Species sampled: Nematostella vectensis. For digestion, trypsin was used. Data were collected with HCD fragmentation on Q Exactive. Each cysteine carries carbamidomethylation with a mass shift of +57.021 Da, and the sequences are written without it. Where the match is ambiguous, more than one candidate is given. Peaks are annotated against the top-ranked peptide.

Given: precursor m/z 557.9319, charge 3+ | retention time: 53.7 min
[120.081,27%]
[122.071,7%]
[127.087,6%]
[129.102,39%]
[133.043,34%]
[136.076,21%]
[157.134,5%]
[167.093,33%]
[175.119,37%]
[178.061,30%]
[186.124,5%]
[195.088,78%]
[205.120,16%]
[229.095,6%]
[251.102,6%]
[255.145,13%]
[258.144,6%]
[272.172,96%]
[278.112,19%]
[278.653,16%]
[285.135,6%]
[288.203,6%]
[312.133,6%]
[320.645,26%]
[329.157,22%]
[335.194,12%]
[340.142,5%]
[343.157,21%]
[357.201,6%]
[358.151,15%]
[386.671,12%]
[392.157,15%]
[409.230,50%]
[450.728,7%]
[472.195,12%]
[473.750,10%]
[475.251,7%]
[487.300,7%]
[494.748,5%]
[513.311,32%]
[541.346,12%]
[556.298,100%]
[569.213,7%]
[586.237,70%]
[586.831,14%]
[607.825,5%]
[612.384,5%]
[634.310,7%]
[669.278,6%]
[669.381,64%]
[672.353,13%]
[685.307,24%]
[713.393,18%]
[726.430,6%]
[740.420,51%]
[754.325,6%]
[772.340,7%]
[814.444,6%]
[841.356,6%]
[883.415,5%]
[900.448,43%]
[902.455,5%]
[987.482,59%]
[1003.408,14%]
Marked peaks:
- y1+ +R, 175.12
- y2+ +P, 272.17
- y3+ +H, 409.23
- y3++, 205.12
- y4+ +F, 556.30
- y4++, 278.65
- y5+ +L, 669.38
- y5++, 335.19
- y6+ +A, 740.42
- y7+ +C, 900.45
- y7++, 450.73
- y8+ +S, 987.48
- b2+ +GH, 195.09
- b3+ +Y, 358.15
- b4+ +N, 472.20
- b5+ +N, 586.24
- b6+ +V, 685.31
- b6++, 343.16
- b7+ +S, 772.34
- b7++, 386.67
- b9+ +CA, 1003.41
- y2-NH3+, 255.15
- y7-NH3+, 883.42
- b3-H2O+, 340.14
- b5-NH3+, 569.21
- b7-H2O+, 754.33
- a2+, 167.09
- NN internal, 229.10
- YN internal, 278.11
- FH internal, 285.14
- YNN internal, 392.16
- imm. F, 120.08
- imm. C(cam), 133.04
- imm. Y, 136.08
Matches:
- GHYNNVSCALFHPR - 0.99
PTMs: only the fixed ones | Monoisotopic mass: 1670.7736 Da | Precursor mass error: +0.2 ppm | Organism: Nematostella vectensis | Observed mass: 1670.774 Da